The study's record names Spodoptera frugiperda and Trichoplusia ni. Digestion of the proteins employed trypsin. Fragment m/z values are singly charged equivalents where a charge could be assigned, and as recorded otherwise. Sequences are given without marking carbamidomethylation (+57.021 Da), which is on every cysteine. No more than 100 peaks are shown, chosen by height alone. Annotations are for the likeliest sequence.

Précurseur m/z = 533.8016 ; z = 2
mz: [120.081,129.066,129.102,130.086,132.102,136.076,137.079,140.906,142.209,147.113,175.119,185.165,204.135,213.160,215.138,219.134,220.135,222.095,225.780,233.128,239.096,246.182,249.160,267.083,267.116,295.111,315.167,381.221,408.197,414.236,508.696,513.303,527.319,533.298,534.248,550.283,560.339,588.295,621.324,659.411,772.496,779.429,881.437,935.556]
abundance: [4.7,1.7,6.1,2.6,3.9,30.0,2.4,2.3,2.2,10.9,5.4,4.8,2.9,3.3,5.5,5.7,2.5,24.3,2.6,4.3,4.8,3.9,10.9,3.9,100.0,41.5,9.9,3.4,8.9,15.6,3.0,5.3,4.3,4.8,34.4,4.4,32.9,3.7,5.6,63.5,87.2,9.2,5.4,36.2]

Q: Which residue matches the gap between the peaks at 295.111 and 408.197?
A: Subtraction gives 113.086, which matches the residue mass of leucine or isoleucine (L/I) (113.084).

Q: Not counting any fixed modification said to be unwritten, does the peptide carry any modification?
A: Nope.

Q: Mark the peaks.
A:
| m/z | ion |
|---|---|
| 147.113 | y1 |
| 246.182 | y2 |
| 560.339 | y5 |
| 659.411 | y6 |
| 772.496 | y7 |
| 935.556 | y8 |
| 295.111 | b2 |
| 408.197 | b3 |
| 129.102 | y1-H2O |
| 130.086 | y1-NH3 |
| 267.116 | a2 |
| 185.165 | int(IV-CO) |
| 213.160 | int(IV) |
| 315.167 | int(SNL) |
| 414.236 | int(IVSN) |
| 136.076 | imm Y |
| 137.079 | imm Y iso1 |

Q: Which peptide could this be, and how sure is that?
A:
- MYIVSNLVK | confident

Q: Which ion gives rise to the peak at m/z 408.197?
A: m/z 408.197 is due to b3, that is, the first 3 residues (MYI), charge 1+.